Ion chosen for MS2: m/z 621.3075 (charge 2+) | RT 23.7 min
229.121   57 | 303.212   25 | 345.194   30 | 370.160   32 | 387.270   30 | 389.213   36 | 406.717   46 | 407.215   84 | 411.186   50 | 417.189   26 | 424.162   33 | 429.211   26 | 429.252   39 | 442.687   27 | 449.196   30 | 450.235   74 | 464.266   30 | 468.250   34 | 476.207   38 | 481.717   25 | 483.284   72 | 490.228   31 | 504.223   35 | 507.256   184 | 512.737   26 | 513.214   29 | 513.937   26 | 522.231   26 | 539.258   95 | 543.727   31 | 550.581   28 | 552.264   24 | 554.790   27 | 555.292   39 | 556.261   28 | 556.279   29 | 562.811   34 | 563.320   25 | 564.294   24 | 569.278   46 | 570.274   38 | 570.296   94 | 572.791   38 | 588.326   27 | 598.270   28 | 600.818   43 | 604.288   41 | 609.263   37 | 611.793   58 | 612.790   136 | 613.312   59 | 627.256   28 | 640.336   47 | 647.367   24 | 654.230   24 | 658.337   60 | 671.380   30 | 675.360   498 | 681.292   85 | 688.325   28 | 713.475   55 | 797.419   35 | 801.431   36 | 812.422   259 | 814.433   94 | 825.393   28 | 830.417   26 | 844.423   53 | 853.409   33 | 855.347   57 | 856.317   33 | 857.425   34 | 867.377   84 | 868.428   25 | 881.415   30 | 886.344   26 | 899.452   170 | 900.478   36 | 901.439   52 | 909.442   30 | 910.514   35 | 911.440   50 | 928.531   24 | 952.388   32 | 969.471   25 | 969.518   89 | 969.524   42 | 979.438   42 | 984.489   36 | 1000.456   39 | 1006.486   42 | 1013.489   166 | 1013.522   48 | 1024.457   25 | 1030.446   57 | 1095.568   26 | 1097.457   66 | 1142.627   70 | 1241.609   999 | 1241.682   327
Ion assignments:
mz,ion
387.27,y3 +LVR
675.36,y5 +NC[+71.0371]
812.42,y6 +H
406.72,y6^2
899.45,y7 +S
450.24,y7^2
1013.49,y8 +N
507.26,y8^2
229.12,b2 +DL
681.29,b6
855.35,b7 +C[+71.0371]
658.34,y5-NH3
554.79,y9-H2O^2
476.21,b8-NH3^2
612.79,precursor-NH3^2
1241.61,precursor
Shortlist: {"DLNSHNC[+71.0371]LVR": "near certain, 99%"}
Monoisotopic mass: 1240.5983 Da
Bonds covered: 6 of 9
Protein match: LIM domain kinase 1 (LIMK1, P53667)
Residues: 460-469
Protein's organism: Homo sapiens
Measured neutral mass: 1240.600 Da

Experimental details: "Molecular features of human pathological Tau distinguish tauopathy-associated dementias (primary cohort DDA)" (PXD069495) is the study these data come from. Sample from Homo sapiens. Conditions of this sample: material: cerebral cortex; clinical group: Alzheimer disease; extract: sarkosyl-insoluble fraction. Enzymatic digestion was performed using trypsin. Spectra from timsTOF Pro.